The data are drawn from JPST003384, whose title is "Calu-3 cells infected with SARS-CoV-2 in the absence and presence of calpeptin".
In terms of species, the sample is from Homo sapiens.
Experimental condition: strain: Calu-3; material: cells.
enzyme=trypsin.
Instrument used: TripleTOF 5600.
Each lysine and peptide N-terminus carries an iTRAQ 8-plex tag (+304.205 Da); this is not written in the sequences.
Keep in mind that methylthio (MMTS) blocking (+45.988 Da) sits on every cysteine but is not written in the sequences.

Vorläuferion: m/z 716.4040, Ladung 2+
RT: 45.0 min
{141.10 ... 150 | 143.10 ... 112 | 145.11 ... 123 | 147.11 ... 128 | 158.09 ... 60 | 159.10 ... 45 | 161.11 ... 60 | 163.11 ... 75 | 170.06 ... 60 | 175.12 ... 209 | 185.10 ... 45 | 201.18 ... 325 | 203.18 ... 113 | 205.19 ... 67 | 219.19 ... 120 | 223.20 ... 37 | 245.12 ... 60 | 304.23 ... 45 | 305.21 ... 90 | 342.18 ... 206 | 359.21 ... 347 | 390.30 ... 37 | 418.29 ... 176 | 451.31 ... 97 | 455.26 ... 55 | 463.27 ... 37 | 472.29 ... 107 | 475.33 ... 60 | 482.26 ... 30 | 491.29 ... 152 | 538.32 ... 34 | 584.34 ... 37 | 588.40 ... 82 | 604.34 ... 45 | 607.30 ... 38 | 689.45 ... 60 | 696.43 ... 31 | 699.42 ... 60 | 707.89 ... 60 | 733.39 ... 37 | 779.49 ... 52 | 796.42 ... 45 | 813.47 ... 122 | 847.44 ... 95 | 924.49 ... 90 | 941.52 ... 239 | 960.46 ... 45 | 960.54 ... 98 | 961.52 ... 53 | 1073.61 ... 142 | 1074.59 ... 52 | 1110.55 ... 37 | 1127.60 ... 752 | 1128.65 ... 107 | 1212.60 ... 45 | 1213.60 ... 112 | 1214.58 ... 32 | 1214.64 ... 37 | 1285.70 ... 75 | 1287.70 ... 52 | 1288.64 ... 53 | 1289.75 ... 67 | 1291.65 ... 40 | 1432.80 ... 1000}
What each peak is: 175.12: y1, 359.21: y3, 472.29: y4, 699.42: y6, 813.47: y7, 941.52: y8, 491.29: b1, 733.39: b3, 847.44: b4, 960.54: b5, 1073.61: b6, 158.09: y1-NH3, 245.12: y2-NH3, 342.18: y3-NH3, 455.26: y4-NH3, 796.42: y7-NH3, 924.49: y8-NH3, 707.89: parent-NH3^2, 305.21: intact tag
Hits:
* WQNNLLPSR, 0.99
PTMs: only the fixed ones | Elemental formula: C57[13C]7H102N19[15N]O17 | Theoretical neutral mass: 1430.7937 Da | Precursor error: -0.2 ppm | Bonds covered: 7 of 8 | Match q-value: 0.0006 | Taxon: Homo sapiens | Precursor neutral mass: 1430.793 Da | Residues whose order the peaks leave open: P7-S8